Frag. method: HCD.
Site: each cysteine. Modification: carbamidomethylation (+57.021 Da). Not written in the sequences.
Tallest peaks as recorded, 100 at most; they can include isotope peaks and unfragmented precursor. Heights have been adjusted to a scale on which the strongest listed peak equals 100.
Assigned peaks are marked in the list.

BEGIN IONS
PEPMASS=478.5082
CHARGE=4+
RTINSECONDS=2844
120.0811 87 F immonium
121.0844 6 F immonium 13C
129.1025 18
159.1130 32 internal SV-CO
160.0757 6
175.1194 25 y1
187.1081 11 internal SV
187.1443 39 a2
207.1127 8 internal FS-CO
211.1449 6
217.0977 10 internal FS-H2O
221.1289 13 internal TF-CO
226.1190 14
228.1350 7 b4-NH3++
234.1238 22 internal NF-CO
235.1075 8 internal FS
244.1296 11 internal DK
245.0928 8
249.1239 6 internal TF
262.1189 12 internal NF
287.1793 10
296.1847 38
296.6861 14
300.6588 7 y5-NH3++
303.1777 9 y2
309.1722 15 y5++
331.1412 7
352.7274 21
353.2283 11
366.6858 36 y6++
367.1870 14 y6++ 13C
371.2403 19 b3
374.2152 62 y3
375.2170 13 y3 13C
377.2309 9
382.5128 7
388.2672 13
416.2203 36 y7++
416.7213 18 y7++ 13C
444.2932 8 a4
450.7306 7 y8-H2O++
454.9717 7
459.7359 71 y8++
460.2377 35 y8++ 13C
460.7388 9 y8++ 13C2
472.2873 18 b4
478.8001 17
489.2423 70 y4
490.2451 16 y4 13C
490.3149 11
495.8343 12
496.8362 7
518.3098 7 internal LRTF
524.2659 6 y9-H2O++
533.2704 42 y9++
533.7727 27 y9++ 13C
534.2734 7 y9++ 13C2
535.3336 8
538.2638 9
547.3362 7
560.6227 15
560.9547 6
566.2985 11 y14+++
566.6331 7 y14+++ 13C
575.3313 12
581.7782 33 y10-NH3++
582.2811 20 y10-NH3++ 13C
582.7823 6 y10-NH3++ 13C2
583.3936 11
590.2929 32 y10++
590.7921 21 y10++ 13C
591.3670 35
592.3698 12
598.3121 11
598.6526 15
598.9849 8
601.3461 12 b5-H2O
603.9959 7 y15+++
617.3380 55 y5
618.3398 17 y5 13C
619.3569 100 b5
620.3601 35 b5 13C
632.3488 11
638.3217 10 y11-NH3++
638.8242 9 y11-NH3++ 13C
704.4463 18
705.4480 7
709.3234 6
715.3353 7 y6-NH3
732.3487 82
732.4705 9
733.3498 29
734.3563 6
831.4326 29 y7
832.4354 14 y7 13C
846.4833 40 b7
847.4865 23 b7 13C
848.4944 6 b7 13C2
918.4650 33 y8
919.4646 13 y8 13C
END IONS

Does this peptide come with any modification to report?
No, none to report.

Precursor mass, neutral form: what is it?
1910.004 Da, which is the difference m/z − 1.00728 multiplied by 4.

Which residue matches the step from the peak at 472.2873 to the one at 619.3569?
Gap of 147.0696 observed, consistent with residue mass 147.0684 for phenylalanine (F).

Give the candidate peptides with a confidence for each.
TLRTFLNFSVDKDAQR
Chance of being right: 99%
Other candidates: none